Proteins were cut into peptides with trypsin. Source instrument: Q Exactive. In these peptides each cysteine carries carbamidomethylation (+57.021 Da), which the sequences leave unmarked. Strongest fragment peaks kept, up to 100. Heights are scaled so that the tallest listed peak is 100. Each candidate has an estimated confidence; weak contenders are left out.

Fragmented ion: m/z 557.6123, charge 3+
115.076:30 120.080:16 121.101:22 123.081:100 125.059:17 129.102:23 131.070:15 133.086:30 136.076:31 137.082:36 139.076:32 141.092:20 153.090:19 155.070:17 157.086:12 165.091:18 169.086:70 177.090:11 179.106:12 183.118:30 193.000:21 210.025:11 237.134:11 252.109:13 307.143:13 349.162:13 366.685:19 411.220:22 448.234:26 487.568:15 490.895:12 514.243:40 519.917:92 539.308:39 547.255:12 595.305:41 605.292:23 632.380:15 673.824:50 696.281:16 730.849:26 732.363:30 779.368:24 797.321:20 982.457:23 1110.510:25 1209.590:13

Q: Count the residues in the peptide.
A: It contains 13 residues.

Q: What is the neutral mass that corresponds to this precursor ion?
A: Using (m/z − 1.00728) × 3, the mass is 1669.815 Da.

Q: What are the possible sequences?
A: IPNHVQSYHFCLR - almost certain

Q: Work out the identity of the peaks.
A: 519.917 is y12+++ | 673.824 is y10++ | 595.305 is y4+ | 136.076 is imm(Y) | 732.363 is y5+ | 448.234 is y3+ | 730.849 is y11++ | 1110.510 is y8+ | 779.368 is y12++ | 605.292 is y9++ | 982.457 is y7+ | 366.685 is y5++ | 120.080 is imm(F) | 487.568 is y11+++ | 1209.590 is y9+ | 349.162 is int PNH | 547.255 is y8-NH3++